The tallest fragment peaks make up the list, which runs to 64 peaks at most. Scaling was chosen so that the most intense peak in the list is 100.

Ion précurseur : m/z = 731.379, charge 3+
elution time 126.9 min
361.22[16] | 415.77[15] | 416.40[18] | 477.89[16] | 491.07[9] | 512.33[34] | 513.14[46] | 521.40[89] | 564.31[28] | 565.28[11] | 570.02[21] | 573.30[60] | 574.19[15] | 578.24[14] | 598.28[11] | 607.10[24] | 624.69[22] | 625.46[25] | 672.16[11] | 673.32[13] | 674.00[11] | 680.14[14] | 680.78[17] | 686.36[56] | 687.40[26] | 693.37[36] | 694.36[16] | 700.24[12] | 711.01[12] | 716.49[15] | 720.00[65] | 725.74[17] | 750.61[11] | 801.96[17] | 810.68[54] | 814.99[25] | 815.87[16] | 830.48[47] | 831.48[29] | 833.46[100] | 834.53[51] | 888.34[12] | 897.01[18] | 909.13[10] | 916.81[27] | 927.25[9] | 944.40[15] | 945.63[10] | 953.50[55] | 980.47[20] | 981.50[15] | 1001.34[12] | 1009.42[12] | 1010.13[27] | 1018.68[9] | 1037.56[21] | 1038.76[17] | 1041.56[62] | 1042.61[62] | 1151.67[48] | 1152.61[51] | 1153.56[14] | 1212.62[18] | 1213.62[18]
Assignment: (tmt)-MPDLFFGNPNHEYIIR
Certainty: 99%
Could also be: nothing close
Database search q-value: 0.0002
From protein: Radial spoke head protein 9 homolog (PAPYR_6266, A0ABQ8UFW8)
Residues: 94-109
Organism: Paratrimastix pyriformis
Measured neutral mass: 2191.115 Da
Residues whose order the peaks leave open: P2-D3, P9-N10, Y13-I15
Fragment annotation:
361.22[16] <b1+> | 415.77[15] <y6++> | 416.40[18] <?> | 477.89[16] <?> | 491.07[9] <?> | 512.33[34] <?> | 513.14[46] <?> | 521.40[89] <y8++> | 564.31[28] <y4+> | 565.28[11] <y4+ M+1> | 570.02[21] <?> | 573.30[60] <b3+> | 574.19[15] <b3+ M+1> | 578.24[14] <y9++> | 598.28[11] <?> | 607.10[24] <y10++> | 624.69[22] <?> | 625.46[25] <?> | 672.16[11] <?> | 673.32[13] <?> | 674.00[11] <?> | 680.14[14] <?> | 680.78[17] <?> | 686.36[56] <b4+> | 687.40[26] <b4+ M+1> | 693.37[36] <y5+> | 694.36[16] <y5+ M+1> | 700.24[12] <?> | 711.01[12] <?> | 716.49[15] <?> | 720.00[65] <?> | 725.74[17] <?> | 750.61[11] <b11++> | 801.96[17] <?> | 810.68[54] <y13++> | 814.99[25] <b12++> | 815.87[16] <?> | 830.48[47] <y6+> | 831.48[29] <y6+ M+1> | 833.46[100] <b5+> | 834.53[51] <b5+ M+1> | 888.34[12] <?> | 897.01[18] <?> | 909.13[10] <?> | 916.81[27] <y15++> | 927.25[9] <?> | 944.40[15] <?> | 945.63[10] <?> | 953.50[55] <?> | 980.47[20] <b6+> | 981.50[15] <b6+ M+1> | 1001.34[12] <?> | 1009.42[12] <b15++> | 1010.13[27] <?> | 1018.68[9] <?> | 1037.56[21] <b7+> | 1038.76[17] <b7+ M+1> | 1041.56[62] <y8+> | 1042.61[62] <?> | 1151.67[48] <b8+> | 1152.61[51] <?> | 1153.56[14] <?> | 1212.62[18] <y10+> | 1213.62[18] <?>

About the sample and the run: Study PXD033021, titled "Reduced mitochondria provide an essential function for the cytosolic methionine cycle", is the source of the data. This sample is of Paratrimastix pyriformis origin. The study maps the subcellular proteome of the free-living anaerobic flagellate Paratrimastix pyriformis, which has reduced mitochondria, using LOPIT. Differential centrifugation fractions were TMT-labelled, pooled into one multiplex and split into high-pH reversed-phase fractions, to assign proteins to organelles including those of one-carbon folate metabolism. Sample details: material: cells; tmt channels: differential centrifugation subcellular fractions (LOPIT). Protease: trypsin. Spectra were acquired by CID fragmentation; the instrument was Orbitrap Fusion. Fragments were measured at unit resolution, so match them within 0.5 m/z.